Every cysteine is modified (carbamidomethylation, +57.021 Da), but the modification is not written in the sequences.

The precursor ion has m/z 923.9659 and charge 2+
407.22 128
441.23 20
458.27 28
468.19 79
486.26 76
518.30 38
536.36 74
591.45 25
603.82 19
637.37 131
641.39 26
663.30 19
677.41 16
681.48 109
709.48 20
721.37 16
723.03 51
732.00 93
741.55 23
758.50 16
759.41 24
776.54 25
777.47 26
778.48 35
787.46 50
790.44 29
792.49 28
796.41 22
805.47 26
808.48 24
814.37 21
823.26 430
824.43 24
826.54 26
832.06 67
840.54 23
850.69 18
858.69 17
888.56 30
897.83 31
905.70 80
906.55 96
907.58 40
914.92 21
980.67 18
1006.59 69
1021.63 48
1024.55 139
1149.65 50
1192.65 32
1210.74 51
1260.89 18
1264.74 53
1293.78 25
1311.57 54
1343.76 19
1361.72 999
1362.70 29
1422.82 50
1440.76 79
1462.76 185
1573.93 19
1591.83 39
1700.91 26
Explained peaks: y3 +PYK (407.22), y4 +E (536.36), y5 +T (637.37), y6 +W (823.26), y8 +VV (1021.63), y9 +Q (1149.65), y10 +D (1264.74), y11 +P (1361.72), y11++ (681.48), y12 +T (1462.76), y12++ (732.00), y13 +E (1591.83), y13++ (796.41), y14++ +A (832.06), b5 (486.26), b8 +PDQ (826.54), b10 +VV (1024.55), b11 +W (1210.74), b12 +T (1311.57), b13 +E (1440.76), b15 +PY (1700.91), y4-H2O (518.30), y6-H2O (805.47), y11-H2O (1343.76), b8-H2O (808.48), b10-H2O (1006.59), b11-H2O (1192.65), b12-H2O (1293.78), b13-H2O (1422.82), a5 (458.27), y6 iso1 (824.43), y11 iso1 (1362.70)
Leading candidate: LAAETPDQVVWTEPYK
Assignment confidence: near certain
Modifications: none; Calculated monoisotopic mass: 1845.9149 Da; Precursor mass error: +1.3 ppm; Matched intensity: 77%; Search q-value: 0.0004; From protein: Methyl-accepting chemotaxis protein McpC (mcpC, P54576); Organism: Bacillus subtilis; Measured neutral mass: 1845.917 Da

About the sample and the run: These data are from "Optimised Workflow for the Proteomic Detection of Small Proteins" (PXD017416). Organism(s): Bacillus subtilis subsp. subtilis str. 168. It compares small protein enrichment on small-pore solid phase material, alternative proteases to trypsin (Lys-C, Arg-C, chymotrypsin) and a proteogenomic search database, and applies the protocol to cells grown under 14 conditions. Conditions of this sample: strain: 168 trp+; material: cells (intracellular proteins); extract: Lys-C digest; method: LTQ Orbitrap Elite, CID. Digestion protease: trypsin. The method of fragmentation was CID. The fragment scans are low resolution (about ±0.5 m/z).